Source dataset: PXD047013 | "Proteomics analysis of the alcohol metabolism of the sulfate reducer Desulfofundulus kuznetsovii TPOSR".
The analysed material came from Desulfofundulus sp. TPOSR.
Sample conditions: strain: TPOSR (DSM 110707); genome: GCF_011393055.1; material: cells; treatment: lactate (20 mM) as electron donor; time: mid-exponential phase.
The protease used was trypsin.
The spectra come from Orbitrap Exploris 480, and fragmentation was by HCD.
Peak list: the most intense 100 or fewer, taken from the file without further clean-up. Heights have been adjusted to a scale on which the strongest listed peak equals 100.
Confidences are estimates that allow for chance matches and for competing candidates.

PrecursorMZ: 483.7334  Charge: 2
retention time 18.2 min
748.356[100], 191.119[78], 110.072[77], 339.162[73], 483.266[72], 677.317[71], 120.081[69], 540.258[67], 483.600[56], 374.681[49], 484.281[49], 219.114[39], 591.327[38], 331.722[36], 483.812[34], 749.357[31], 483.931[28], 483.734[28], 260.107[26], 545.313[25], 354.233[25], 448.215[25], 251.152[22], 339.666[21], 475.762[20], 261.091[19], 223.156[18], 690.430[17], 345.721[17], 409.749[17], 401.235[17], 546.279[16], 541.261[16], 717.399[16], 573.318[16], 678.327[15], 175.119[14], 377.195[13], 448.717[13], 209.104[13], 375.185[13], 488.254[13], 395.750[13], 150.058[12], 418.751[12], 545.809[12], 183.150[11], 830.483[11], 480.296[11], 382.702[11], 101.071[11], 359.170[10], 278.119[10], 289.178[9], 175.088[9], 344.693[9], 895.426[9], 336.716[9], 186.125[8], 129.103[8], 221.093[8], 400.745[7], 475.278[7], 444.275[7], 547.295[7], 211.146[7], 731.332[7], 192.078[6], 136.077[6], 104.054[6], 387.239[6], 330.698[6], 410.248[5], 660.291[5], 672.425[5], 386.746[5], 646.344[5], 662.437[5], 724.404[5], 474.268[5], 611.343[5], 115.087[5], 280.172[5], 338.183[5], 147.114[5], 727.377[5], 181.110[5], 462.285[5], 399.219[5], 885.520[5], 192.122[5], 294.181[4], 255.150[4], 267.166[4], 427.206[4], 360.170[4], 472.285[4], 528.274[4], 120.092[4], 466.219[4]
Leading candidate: AFAHYRW[Oxidation]
Estimated probability: 0.90
Elemental formula: C47H59N13O10; Intensity explained: 47%; Bond coverage: 6 of 6; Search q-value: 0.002; Observed mass: 965.452 Da
Assignments: 110.07 (immonium H), 120.08 (immonium F), 136.08 (immonium Y), 181.11 (internal-AH-CO), 191.12 (a2), 192.12 (a2 isotope), 209.10 (internal-AH), 219.11 (b2), 221.09 (y1), 339.16 (y4++), 339.67 (y4++ isotope), 374.68 (y5++), 375.19 (y5++ isotope), 377.20 (y2), 427.21 (b4), 448.22 (y6++), 448.72 (y6++ isotope), 483.73 (p++), 540.26 (y3), 541.26 (y3 isotope), 660.29 (y4-NH3), 677.32 (y4), 678.33 (y4 isotope), 731.33 (y5-NH3), 748.36 (y5), 749.36 (y5 isotope), 895.43 (y6)